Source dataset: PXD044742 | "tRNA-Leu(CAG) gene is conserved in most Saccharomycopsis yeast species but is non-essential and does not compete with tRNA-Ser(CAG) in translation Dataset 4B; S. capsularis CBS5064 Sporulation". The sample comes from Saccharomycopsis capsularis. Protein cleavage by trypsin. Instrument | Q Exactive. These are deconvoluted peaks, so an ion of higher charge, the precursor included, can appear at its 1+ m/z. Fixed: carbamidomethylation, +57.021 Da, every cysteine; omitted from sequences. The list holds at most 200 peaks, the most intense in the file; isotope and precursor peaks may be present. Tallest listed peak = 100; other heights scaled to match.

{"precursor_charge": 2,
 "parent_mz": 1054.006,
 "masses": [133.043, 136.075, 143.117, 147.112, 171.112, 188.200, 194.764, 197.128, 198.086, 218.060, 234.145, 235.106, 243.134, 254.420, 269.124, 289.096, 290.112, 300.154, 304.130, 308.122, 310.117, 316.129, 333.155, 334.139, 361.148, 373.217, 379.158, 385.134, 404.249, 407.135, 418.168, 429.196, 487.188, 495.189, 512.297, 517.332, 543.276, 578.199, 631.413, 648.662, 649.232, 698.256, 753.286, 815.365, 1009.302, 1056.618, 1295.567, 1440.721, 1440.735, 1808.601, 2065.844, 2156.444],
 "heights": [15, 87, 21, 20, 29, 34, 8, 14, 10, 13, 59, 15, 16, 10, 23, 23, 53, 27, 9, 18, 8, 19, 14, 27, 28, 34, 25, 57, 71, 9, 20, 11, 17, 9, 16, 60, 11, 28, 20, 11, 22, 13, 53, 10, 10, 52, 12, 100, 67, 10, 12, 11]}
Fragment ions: {"147.112": "y1 +K", "234.145": "y2 +S", "404.249": "y4 +GL", "517.332": "y5 +I", "1056.618": "y10", "1440.735": "y14", "308.122": "b3 +GSY", "379.158": "b4 +A", "290.112": "b3-H2O", "361.148": "b4-H2O", "418.168": "b5-H2O", "578.199": "b6-H2O", "649.232": "b7-H2O", "143.117": "IG-CO internal", "171.112": "IG internal", "218.060": "GC internal", "235.106": "YA internal", "289.096": "AGC internal", "385.134": "PGDD internal", "133.043": "Imm-C(cam)", "136.075": "Imm-Y"}
Call: GSYAGCAPGDDPTDLIIGLSK
Est. probability: 90%
Modifications: only the fixed ones | Molecular formula: C90H143N23O33S | Theoretical neutral mass: 2105.9939 Da | Intensity explained: 57% | Cleavages seen: 8 of 20 | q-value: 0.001 | Protein: Polyamine oxidase (DASC09_052920, A0AAV5QTQ7) | Neutral mass: 2105.997 Da | Residues the ladder does not order: G1-Y3, G5-A7, P8-D11, P12-I16, G18-L19